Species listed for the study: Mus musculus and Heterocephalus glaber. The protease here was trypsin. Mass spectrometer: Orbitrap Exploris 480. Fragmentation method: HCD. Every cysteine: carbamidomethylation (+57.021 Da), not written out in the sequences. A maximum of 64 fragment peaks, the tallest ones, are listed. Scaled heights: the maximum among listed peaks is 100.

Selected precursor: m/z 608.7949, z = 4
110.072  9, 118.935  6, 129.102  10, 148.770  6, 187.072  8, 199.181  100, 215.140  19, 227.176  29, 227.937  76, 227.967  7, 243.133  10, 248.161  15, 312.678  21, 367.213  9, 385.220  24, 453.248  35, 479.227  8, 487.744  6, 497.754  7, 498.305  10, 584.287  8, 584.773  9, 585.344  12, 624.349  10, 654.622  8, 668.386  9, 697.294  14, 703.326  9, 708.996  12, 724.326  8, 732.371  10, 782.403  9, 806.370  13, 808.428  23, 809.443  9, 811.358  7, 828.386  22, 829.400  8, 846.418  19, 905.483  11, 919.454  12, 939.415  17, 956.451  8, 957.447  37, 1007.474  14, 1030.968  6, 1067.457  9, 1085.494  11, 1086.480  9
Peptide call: LLEGEENRLEAGM(ox)QNM(ox)SIHTK 90%
Formula: C99H166N30O37S2
Mass error: +1.4 ppm
Intensity explained: 41%
Backbone bonds with an ion: 8 of 20
Source protein: Keratin, type II cytoskeletal 8 (Krt8, G5BJ39)
Species: Heterocephalus glaber
Order not shown by the fragments: E3-M13, T20-K21
Annotation:
110.072 imm(H)
129.102 y(1)-H2O
199.181 a(2)
227.176 b(2)
248.161 y(2)
367.213 y(3)-H2O
385.220 y(3)
479.227 y(8)-NH3²⁺
487.744 y(8)²⁺
498.305 y(4)
585.344 y(5)
732.371 y(6)
829.400 y(7)-NH3
846.418 y(7)
956.451 y(8)-H2O
957.447 y(8)-NH3